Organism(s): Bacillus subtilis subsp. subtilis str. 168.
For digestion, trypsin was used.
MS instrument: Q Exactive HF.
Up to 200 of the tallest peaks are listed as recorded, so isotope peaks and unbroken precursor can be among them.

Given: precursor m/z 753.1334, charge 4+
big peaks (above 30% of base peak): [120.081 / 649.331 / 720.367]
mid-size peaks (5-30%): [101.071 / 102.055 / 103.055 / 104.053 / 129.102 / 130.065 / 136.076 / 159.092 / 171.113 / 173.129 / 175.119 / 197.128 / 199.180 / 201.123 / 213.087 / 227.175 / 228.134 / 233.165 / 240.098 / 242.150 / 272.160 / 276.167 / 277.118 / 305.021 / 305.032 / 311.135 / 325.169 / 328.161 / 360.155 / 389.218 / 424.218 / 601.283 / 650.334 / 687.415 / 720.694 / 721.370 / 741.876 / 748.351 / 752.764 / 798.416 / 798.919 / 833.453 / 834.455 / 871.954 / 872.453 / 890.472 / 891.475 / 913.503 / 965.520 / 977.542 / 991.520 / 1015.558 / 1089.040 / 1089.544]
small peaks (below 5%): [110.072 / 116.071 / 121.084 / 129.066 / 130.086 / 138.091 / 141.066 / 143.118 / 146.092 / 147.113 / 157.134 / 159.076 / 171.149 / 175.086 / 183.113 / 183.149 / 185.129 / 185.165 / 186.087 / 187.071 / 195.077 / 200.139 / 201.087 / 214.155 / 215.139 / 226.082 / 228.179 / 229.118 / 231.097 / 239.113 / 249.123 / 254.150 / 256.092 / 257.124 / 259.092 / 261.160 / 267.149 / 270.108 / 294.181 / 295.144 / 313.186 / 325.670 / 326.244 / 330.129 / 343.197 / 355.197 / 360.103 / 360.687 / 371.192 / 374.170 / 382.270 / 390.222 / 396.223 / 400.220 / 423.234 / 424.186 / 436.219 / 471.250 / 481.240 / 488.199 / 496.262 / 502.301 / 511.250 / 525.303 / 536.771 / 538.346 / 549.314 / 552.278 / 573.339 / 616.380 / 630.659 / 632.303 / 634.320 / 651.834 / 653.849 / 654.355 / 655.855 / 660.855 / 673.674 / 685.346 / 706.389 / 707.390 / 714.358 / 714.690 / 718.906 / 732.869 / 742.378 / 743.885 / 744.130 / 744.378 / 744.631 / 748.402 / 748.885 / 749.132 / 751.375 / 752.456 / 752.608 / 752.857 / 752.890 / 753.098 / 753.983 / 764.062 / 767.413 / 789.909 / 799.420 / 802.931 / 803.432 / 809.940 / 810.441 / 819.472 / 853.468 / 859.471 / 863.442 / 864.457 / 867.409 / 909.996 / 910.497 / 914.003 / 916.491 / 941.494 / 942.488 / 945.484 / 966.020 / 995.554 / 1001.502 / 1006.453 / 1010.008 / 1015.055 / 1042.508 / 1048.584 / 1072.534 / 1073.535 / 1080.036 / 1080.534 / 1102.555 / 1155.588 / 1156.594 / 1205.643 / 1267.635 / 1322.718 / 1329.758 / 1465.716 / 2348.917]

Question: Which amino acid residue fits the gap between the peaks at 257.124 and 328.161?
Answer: Taking the difference yields 71.037, in agreement with alanine (A), residue mass 71.037.

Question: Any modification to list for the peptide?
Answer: No, nothing to report.

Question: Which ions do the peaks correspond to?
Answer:
175.119  y1 +R
276.167  y2 +T
552.278  y4 +FE
649.331  y5 +P
325.169  y5++
720.367  y6 +A
360.687  y6++
833.453  y7 +L
890.472  y8 +G
991.520  y9 +T
496.262  y9++
1267.635  y11 +FE
634.320  y11++
257.124  b2 +QQ
328.161  b3 +A
654.355  b7
995.554  b10 +DLI
741.876  b14++
798.416  b15++ +I
871.954  b16++ +F
945.484  b17++ +F
1010.008  b18++ +E
1089.040  b20++ +TG
632.303  y5-NH3
1102.555  y10-H2O
239.113  b2-H2O
240.098  b2-NH3
311.135  b3-NH3
423.234  b4-H2O
424.218  b4-NH3
481.240  b5-NH3
751.375  b8-H2O
864.457  b9-H2O
977.542  b10-H2O
1465.716  b14-NH3
732.869  b14-H2O++
789.909  b15-NH3++
863.442  b16-NH3++
1001.502  b18-NH3++
1080.036  b20-H2O++
101.071  a1
748.885  precursor-NH3++++
141.066  internal TG-H2O
143.118  internal LG-CO
157.134  internal AL-CO
159.076  internal TG
171.113  internal LG
185.129  internal AL
199.180  internal LI-CO
201.123  internal DL-CO
213.087  internal ET-H2O
227.175  internal LI
228.134  internal LGG
229.118  internal DL
231.097  internal ET
233.165  internal IF-CO
242.150  internal ALG
249.123  internal FE-CO
254.150  internal TGL-H2O
261.160  internal IF
267.149  internal FF-CO
272.160  internal TGL
277.118  internal FE
295.144  internal FF
313.186  internal QAL
343.197  internal TGLA
360.103  internal DDE
374.170  internal PFE
424.186  internal FFE
488.199  internal KDDE
102.055  E immonium
120.081  F immonium
121.084  F immonium M+1
228.179  internal LI M+1
325.670  y5++ M+1
650.334  y5 M+1
721.370  y6 M+1
742.378  b14++ M+1
749.132  precursor-NH3++++ M+1
798.919  b15++ M+1
799.420  b15++ M+2
834.455  y7 M+1
872.453  b16++ M+1
891.475  y8 M+1
1080.534  b20-H2O++ M+1
1089.544  b20++ M+1

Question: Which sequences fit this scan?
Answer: QQALGGVDLIKDDEIFFETGLAPFETR
Confidence: 99%

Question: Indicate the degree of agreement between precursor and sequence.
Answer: With a calculated m/z of 753.1356, the error comes to -2.9 ppm.

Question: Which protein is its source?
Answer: 2,3-diketo-5-methylthiopentyl-1-phosphate enolase (mtnW, O31666), residues 157 to 183.

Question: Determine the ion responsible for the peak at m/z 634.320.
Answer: The peak at m/z 634.320 is the ion y11++, which here means the last 11 residues (FETGLAPFETR), charge 2+.